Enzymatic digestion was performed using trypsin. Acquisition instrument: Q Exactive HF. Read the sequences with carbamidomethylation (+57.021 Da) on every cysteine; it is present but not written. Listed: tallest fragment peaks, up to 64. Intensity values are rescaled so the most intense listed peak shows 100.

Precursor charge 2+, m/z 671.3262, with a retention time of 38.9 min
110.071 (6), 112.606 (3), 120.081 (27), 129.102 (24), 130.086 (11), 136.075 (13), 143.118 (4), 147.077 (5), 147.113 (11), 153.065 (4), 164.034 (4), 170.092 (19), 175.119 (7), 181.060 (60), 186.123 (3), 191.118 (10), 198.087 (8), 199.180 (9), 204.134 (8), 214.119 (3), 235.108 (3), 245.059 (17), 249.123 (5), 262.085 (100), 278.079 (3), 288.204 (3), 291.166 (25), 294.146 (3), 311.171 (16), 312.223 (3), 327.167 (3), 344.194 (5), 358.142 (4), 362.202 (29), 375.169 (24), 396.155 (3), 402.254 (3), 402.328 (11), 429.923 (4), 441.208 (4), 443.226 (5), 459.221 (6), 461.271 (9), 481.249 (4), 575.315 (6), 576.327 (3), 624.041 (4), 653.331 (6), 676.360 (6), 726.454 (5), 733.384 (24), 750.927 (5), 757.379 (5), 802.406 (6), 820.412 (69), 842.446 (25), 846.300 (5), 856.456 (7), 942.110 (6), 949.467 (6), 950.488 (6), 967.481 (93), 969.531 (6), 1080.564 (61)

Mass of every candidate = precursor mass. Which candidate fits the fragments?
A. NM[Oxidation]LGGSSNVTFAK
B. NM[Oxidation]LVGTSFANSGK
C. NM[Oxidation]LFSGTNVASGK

Answer C: NM[Oxidation]LFSGTNVASGK.

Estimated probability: 99%
Fragment annotation:
y1: 147.113
y2: 204.134
y3: 291.166
y4: 362.202
y5: 461.271
y6: 575.315
y7: 676.360
y8: 733.384
y9: 820.412
y10: 967.481
y11: 1080.564
b2: 262.085
b3: 375.169
y1-H2O: 129.102
y1-NH3: 130.086
y2-H2O: 186.123
y4-H2O: 344.194
y9-H2O: 802.406
y10-H2O: 949.467
b2-CH4SO: 198.087
b2-NH3: 245.059
b3-CH4SO: 311.171
b3-NH3: 358.142
int NV: 214.119
int FS: 235.108
immonium F: 120.081